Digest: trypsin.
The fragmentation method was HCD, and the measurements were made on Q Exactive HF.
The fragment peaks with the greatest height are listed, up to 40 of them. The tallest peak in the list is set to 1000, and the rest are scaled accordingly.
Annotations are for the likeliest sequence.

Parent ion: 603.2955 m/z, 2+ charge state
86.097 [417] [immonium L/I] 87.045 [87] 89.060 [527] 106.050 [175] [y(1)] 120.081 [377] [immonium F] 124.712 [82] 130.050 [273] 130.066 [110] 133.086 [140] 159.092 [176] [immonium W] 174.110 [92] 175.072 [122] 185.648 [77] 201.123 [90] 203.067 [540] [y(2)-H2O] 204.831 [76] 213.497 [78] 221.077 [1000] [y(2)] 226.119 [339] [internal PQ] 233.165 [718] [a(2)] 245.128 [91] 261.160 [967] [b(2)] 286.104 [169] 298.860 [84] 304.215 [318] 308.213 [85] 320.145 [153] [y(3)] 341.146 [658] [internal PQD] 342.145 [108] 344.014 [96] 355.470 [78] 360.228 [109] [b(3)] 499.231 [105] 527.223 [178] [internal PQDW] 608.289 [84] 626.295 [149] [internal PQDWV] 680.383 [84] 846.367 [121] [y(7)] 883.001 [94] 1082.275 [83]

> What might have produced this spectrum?
FLVPQDWVN[Deamidated]S
Reliability: 0.99
Lower-ranked matches: none found

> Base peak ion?
m/z 221.077 is assigned as y(2), that is, the last 2 residues (NS), charge 1+.